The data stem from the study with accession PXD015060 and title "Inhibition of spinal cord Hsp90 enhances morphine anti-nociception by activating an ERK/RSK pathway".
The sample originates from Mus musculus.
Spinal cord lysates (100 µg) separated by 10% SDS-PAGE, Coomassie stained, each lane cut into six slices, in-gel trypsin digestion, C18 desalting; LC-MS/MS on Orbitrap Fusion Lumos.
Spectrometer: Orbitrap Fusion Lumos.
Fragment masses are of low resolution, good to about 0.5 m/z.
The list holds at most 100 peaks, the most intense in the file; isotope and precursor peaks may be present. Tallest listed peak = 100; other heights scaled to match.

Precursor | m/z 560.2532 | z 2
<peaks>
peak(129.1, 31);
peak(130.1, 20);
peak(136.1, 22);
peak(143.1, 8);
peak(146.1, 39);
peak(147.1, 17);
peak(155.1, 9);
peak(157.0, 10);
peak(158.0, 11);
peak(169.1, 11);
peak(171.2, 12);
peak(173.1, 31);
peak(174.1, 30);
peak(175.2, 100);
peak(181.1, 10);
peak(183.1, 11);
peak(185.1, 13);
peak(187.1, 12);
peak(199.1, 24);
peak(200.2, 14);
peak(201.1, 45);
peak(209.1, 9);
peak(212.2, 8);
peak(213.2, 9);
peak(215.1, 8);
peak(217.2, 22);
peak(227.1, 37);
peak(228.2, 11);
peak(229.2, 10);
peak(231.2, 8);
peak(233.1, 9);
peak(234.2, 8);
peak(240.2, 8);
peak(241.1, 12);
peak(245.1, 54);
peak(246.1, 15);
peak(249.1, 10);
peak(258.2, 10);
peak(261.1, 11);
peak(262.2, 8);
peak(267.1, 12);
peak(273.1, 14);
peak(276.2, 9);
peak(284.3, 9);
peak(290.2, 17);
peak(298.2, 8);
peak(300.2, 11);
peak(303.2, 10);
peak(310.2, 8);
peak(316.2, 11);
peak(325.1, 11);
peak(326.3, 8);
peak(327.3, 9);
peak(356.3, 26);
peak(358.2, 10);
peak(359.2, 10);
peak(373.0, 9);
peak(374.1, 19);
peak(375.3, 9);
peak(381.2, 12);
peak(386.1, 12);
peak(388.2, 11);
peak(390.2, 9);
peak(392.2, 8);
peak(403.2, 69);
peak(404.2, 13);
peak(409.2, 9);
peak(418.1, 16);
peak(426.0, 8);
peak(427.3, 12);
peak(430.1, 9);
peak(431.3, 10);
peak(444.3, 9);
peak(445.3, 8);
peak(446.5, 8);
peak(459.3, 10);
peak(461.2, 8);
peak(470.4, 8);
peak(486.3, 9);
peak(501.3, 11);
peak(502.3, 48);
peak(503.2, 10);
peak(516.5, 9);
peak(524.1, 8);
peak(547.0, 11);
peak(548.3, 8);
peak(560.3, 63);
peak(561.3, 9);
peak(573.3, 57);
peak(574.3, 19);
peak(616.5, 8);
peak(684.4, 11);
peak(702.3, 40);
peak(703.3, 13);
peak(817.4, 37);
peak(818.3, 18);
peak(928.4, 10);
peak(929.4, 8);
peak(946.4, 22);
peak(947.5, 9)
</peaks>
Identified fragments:
m/z 175.2: y1 +R
m/z 290.2: y2 +D
m/z 403.2: y3 +L
m/z 502.3: y4 +V
m/z 573.3: y5 +A
m/z 702.3: y6 +E
m/z 817.4: y7 +D
m/z 946.4: y8 +E
m/z 174.1: b1 +[Acetyl]-M
m/z 303.2: b2 +E
m/z 418.1: b3 +D
m/z 158.0: y1-17
m/z 273.1: y2-17
m/z 684.4: y6-18
m/z 146.1: a1
m/z 390.2: a3
m/z 404.2: y3 13C
m/z 503.2: y4 13C
m/z 574.3: y5 13C
m/z 703.3: y6 13C
m/z 818.3: y7 13C
m/z 947.5: y8 13C
Candidate: [Acetyl]-MEDEAVLDR - 0.99
Modified residues: acetylation on the N-terminus
Calculated monoisotopic mass: 1118.4914 Da
Precursor mass error: +0.4 ppm
Cleavages seen: 8 of 8
Protein: Electrogenic sodium bicarbonate cotransporter 1 (Slc4a4, O88343)
Location: 1-9